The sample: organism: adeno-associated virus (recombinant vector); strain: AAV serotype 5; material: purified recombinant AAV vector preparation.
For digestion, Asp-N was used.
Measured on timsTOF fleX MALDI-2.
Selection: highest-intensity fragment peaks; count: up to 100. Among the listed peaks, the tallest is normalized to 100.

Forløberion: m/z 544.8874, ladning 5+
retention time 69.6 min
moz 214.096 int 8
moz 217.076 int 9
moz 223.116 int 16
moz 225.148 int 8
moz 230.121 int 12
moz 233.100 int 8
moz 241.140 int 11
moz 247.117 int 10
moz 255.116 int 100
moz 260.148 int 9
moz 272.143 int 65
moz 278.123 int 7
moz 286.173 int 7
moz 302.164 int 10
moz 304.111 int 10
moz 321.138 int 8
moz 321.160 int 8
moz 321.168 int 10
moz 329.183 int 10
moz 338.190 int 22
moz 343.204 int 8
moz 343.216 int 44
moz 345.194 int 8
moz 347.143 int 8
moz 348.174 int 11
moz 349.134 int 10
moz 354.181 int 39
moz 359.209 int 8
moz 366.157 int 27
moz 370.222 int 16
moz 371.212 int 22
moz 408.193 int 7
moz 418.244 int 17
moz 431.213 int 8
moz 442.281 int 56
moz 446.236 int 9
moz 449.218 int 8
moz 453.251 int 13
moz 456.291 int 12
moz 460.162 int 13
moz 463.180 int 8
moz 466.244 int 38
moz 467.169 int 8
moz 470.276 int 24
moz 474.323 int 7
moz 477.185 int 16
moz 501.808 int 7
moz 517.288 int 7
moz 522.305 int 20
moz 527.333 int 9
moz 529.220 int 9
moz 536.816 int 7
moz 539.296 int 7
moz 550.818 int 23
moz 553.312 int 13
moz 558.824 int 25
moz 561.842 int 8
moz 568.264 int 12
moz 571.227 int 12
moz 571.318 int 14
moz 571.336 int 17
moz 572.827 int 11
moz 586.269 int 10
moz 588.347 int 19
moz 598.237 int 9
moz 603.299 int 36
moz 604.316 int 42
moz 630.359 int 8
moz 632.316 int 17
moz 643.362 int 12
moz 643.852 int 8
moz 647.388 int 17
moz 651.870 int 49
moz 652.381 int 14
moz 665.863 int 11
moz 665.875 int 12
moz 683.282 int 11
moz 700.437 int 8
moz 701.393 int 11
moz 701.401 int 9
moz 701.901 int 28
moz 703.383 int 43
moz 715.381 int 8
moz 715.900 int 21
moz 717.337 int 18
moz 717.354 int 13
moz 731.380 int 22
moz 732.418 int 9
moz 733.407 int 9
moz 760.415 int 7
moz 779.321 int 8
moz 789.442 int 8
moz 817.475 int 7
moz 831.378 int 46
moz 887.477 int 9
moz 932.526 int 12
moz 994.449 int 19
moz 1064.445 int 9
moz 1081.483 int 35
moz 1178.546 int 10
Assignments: 442.281: a4 | 831.378: y6 | 354.181: b3-17 | 466.244: y3 | 603.299: y4 | 1081.483: y8 | 470.276: b4 | 522.305: b9^2 | 994.449: y7 | 717.337: y5 | 571.318: b5 | 717.354: y17^3 | 553.312: b5-18 | 453.251: b4-17 | 456.291: RVVT internal | 572.827: b10^2 | 665.863: b11^2 | 586.269: y4-17 | 1178.546: y9 | 446.236: STRT internal | 887.477: b8 | 1064.445: y8-17 | 431.213: y10^3 | 343.204: a3 | 449.218: y3-17 | 321.160: y2-17
ID: DRVVTKSTRTWVLPSYNNHQYR
Confidence: 0.99
Molecular formula: C120H186N38O35; Calculated mass: 2719.3943 Da; Mass error: +2.3 ppm; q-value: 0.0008; Neutral mass: 2719.401 Da; Cleavage: one end was not made by the enzyme; Stretches of unproven order: D1-V4, K6-T8, Q20-R22